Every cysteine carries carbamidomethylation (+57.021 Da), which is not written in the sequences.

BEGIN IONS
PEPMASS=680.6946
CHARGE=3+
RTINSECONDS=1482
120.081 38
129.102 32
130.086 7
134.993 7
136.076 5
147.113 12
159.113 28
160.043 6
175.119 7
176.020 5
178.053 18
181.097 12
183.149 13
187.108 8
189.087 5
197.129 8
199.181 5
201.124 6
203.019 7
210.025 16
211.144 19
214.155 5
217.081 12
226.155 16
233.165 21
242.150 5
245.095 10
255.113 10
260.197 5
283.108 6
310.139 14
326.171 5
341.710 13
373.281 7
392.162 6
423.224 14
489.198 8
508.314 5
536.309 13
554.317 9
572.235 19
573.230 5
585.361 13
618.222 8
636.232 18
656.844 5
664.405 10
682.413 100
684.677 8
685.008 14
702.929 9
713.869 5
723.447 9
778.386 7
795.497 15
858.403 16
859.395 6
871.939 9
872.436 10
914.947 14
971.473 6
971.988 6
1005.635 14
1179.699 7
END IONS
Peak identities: y1 +K (147.113) | y2 +L (260.197) | y3 +L (373.281) | y5 +PD (585.361) | y6 +P (682.413) | y6^2 (341.710) | y7 +L (795.497) | y9 +PL (1005.635) | y11 +SS (1179.699) | y13^2 +PK (702.929) | b2 +M(ox)P (245.095) | b3 +F (392.162) | b5 +ED (636.232) | y1-18 (129.102) | y1-17 (130.086) | y6-18 (664.405) | b2-64 (181.097) | b5-64 (572.235) | b5-18 (618.222) | int. PPD (310.139) | int. PDL (326.171) | int. LPPD (423.224) | int. PFED (489.198) | int. PPDLL (536.309) | Imm-F (120.081)
Leading candidate: M(ox)PFEDPKSSPLLPPDLLK (0.99)
Molecular formula: C94H150N20O28S
Calculated mass: 2039.0649 Da
Share of listed intensity explained: 52%
Cleavages seen: 11 of 17
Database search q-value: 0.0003
Observed mass: 2039.062 Da
Stretches of unproven order: M1-P2, E4-D5, P6-K7, P10-L11, P14-D15

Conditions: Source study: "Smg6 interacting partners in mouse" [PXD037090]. The sample was taken from Mus musculus. Proteins were digested with trypsin. Spectra were acquired by HCD fragmentation; the instrument was LTQ Orbitrap Elite.